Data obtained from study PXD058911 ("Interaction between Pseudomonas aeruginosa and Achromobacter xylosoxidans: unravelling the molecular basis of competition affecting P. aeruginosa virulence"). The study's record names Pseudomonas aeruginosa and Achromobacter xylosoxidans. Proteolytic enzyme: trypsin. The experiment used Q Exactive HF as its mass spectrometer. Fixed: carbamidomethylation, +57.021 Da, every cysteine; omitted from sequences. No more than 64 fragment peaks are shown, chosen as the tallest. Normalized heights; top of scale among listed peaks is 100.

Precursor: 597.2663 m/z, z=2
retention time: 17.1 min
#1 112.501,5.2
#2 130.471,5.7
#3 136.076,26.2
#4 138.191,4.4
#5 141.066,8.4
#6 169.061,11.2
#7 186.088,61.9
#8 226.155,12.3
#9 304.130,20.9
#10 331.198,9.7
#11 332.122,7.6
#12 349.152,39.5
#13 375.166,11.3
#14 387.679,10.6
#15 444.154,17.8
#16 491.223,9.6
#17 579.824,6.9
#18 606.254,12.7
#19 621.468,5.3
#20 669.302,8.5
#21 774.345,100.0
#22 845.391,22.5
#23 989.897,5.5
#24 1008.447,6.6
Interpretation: ANYAPAN(+0.98)CPKS, probability 99%
PTMs: deamidation on N7 | Molecular formula: C50H76N14O18S | Monoisotopic mass: 1192.5183 Da | Error: -0.2 ppm | Intensity explained: 83% | Bonds covered: 6 of 10 | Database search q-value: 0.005 | Residues the ladder does not order: A1-N2, P5-A6, P9-S11
Fragment matches:
331.198,y3
491.223,y4
606.254,y5
774.345,y7
387.679,y7^2
845.391,y8
1008.447,y9
186.088,b2
349.152,b3
169.061,b2-NH3
332.122,b3-NH3
226.155,int(PK)
444.154,int(PAN(+0.98)C)
669.302,int(PAN(+0.98)CPK)
136.076,imm Y